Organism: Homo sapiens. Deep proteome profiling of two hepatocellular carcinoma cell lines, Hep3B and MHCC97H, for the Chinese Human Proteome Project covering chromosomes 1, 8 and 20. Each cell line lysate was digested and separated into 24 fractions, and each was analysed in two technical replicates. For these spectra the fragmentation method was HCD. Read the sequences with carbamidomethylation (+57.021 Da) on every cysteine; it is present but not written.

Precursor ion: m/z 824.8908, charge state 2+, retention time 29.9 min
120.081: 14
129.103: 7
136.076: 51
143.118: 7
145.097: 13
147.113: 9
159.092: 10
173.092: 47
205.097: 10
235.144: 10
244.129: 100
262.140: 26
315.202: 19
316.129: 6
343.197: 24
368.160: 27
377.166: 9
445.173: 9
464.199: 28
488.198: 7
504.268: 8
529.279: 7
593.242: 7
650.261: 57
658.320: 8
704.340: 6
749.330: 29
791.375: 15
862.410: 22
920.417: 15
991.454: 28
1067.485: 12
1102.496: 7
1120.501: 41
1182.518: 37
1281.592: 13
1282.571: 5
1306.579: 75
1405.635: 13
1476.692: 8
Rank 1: TAAVWEEIVGESN(+0.98)DK (prob. 0.99)
Mods: deamidation on N13
Theoretical neutral mass: 1647.7628 Da
Intensity explained: 72%
Protein match: Nucleoporin SEH1 (SEH1L, Q96EE3)
Location: 82-96
Protein's organism: Homo sapiens
Precursor neutral mass: 1647.767 Da
Order not fixed by the main ion series: T1-A2
Peak identities:
ion	m/z
b(3)	244.129
y(11)	1306.579
y(6)	650.261
b(2)	173.092
y(10)	1120.501
y(7)	749.330
y(9)	991.454
y(4)	464.199
y(2)	262.140
b(4)	343.197
y(8)	862.410
a(4)	315.202
y(12)	1405.635
a(2)	145.097
imm(W)	159.092
y(3)	377.166
y(1)	147.113
WEE internal	445.173
b(6)	658.320
y(13)	1476.692
y(5)	593.242
b(5)	529.279
y(10)-18	1102.496
y(1)-18	129.103
WE internal	316.129